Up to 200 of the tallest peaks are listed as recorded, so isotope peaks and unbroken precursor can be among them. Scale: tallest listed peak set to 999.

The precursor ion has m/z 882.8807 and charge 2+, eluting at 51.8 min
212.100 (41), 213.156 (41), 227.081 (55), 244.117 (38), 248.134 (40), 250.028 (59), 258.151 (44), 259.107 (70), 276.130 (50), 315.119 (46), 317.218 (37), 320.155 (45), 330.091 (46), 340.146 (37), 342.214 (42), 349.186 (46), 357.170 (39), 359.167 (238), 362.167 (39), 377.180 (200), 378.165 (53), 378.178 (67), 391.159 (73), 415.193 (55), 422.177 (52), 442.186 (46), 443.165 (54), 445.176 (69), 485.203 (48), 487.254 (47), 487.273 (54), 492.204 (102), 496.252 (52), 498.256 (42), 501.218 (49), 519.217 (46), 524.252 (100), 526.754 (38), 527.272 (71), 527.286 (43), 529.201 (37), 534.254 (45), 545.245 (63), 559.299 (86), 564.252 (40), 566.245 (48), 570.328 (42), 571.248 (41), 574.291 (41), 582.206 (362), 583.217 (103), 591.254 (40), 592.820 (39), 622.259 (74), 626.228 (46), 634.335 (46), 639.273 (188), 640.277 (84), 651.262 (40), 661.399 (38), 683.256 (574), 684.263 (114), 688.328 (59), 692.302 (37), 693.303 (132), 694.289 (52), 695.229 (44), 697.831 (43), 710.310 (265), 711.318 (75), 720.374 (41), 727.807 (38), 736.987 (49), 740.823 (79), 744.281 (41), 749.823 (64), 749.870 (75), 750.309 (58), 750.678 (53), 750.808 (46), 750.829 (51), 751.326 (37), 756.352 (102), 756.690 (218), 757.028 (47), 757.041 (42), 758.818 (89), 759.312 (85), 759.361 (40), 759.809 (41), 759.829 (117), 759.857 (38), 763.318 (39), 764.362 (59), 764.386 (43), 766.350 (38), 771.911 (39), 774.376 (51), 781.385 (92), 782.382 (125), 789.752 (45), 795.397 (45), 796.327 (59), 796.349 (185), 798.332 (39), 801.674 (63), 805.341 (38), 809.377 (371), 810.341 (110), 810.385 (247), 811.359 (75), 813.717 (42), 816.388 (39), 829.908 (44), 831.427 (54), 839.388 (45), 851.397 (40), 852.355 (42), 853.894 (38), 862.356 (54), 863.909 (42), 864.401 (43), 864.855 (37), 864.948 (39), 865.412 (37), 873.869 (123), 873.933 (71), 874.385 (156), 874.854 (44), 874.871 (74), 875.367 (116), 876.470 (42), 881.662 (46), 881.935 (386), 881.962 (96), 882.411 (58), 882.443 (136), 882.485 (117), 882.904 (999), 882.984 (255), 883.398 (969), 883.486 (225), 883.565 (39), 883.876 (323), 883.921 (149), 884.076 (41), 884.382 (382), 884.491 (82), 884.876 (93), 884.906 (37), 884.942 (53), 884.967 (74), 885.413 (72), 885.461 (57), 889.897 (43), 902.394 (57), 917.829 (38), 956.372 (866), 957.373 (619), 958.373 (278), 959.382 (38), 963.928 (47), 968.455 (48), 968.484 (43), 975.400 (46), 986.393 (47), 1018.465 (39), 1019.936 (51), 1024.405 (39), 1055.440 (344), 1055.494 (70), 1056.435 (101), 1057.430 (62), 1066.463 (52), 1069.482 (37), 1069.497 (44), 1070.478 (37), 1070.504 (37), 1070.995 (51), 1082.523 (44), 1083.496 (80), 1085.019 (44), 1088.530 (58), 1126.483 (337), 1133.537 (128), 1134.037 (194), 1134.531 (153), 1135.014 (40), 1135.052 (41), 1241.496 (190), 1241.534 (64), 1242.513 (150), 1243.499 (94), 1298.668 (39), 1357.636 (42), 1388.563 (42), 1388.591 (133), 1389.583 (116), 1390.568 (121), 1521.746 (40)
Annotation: 276.13 (int QF), 349.19 (a3), 359.17 (b3-H2O), 377.18 (b3), 391.16 (int QFD), 422.18 (y3), 492.20 (int TQFD), 496.25 (a4), 519.22 (y8-H2O 2+), 524.25 (b4), 582.21 (y4), 622.26 (b5-NH3), 639.27 (b5), 640.28 (b5 iso1), 683.26 (y5), 684.26 (y5 iso1), 692.30 (b6-H2O), 710.31 (b6), 711.32 (b6 iso1), 749.82 (y12-H2O 2+), 750.31 (y12-NH3 2+), 750.81 (y12-NH3 2+ iso1), 758.82 (y12 2+), 781.39 (a7), 796.35 (y6), 809.38 (b7), 810.39 (b7 iso1), 873.87 (parent-H2O 2+), 956.37 (y7), 957.37 (y7 iso1), 958.37 (y7 iso2), 959.38 (y7 iso3), 1055.44 (y8), 1056.44 (y8 iso1), 1057.43 (y8 iso2), 1126.48 (y9), 1241.50 (y10), 1388.59 (y11), 1389.58 (y11 iso1)
Likeliest peptide: FTQFDAVC(cam)LTC(cam)C(cam)SR
Confidence in the match: 99%
PTMs: carbamidomethylation on C8, carbamidomethylation on C11 and carbamidomethylation on C12
Chemical formula: C73H113N21O24S3
Monoisotopic mass: 1763.7429 Da
Cleavages seen: 10 of 13
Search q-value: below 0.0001
From protein: SUMO-activating enzyme subunit 1 (SAE1, Q9UBE0)
Observed mass: 1763.747 Da
Order not shown by the fragments: F1-T2, C12-R14

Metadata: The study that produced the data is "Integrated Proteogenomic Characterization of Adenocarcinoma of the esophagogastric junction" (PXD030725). Organism: Homo sapiens. Proteomic and phosphoproteomic profiling of esophagogastric junction adenocarcinoma tumors and paired normal adjacent tissues from patients. The design supports tumor versus normal adjacent tissue comparisons and comparison of proteomic subtypes among tumors. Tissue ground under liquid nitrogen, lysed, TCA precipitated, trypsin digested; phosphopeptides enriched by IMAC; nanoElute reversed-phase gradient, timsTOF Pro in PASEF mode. Sample conditions: material: esophagogastric junction tissue. Proteins were subjected to digestion with trypsin.